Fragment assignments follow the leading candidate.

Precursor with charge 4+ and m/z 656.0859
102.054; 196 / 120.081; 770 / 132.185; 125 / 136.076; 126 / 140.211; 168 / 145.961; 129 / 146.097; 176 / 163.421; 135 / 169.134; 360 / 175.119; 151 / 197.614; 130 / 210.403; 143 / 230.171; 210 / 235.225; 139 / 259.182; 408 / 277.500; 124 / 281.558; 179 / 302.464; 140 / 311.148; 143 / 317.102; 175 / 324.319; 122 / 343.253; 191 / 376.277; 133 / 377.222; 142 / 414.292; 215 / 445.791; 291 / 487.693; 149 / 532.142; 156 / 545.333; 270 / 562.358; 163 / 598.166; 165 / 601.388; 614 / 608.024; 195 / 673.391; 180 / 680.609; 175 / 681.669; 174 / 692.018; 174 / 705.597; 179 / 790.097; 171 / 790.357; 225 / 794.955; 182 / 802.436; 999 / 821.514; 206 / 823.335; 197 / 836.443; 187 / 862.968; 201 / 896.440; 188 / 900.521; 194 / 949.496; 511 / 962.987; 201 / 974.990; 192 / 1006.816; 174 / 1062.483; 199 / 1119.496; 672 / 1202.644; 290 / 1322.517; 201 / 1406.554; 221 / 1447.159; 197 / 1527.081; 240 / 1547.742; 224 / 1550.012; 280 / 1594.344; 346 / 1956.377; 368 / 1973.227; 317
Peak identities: 175.12 y1 +R, 790.36 y6, 1062.48 y9 +ASN, 1119.50 y10 +G, 974.99 y17 2+, 343.25 b1 +(+229.16)-L, 414.29 b2 +A, 545.33 b3 +M, 673.39 b4 +Q, 802.44 b5 +E, 949.50 b6 +F, 102.05 immonium E, 120.08 immonium F, 230.17 cleaved tag
Best candidate: (+229.16)-LAMQEFMILPVGASNFHEAMR
How sure: firm
Next best: -
Modifications: a TMT 6/10/11-plex tag on the N-terminus | Monoisotopic mass: 2620.3167 Da | Error: -0.8 ppm | Explained intensity: 33% | Cleavages seen: 10 of 20 | Observed mass: 2620.314 Da | Stretches of unproven order: M7-V11, A13-N15, F16-M20

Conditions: The sample was obtained from Cyprinodon variegatus. Experimental condition: run type: fraction series; material: liver; sex: male; TMT mix: 5 ethinyl estradiol 100 ng/L pools and 5 solvent control (DMSO) pools; time: 7 days exposure. Enzyme: trypsin. Mass spectrometer used: LTQ Orbitrap Elite.